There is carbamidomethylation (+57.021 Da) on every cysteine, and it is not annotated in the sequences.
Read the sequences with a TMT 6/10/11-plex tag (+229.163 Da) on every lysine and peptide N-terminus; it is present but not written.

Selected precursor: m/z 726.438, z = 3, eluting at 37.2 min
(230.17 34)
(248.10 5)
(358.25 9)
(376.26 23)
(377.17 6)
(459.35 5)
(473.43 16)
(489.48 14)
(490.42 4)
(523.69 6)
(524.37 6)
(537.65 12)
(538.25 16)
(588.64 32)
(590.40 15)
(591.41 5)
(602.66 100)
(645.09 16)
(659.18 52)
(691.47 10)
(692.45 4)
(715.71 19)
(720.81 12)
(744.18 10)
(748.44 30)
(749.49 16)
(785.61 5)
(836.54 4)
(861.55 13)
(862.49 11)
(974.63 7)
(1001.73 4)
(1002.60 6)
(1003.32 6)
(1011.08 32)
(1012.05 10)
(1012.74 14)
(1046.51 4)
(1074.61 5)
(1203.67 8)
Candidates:
* QKTEEELLGTTLK (almost certain)
Mods: only the fixed ones; Chemical formula: C88[13C]12H172N19[15N]3O30; Calculated mass: 2176.2923 Da; Explained intensity: 64%; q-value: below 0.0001; Source protein: Carboxylesterase 1E (Ces1e, Q64176); Position in protein: 288-300; Taxon: Mus musculus
Ion assignments: 376.26 y1 | 377.17 y1 iso1 | 473.43 b4 2+ | 489.48 y2 | 490.42 y2 iso1 | 538.25 b5 2+ | 590.40 y3 | 591.41 y3 iso1 | 602.66 b6 2+ | 659.18 b7 2+ | 691.47 y4 | 692.45 y4 iso1 | 715.71 b8 2+ | 720.81 p-H2O 3+ | 744.18 b9 2+ | 748.44 y5 | 749.49 y5 iso1 | 785.61 b10-H2O 2+ | 861.55 y6 | 974.63 y7 | 1074.61 b5 | 1203.67 b6

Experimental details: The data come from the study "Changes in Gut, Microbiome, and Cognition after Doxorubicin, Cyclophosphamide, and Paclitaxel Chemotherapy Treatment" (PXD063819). The analysed material came from Mus musculus. The peptides come from proteins digested with trypsin. Instrument used: Orbitrap Eclipse. The fragment scans are low resolution (about ±0.5 m/z).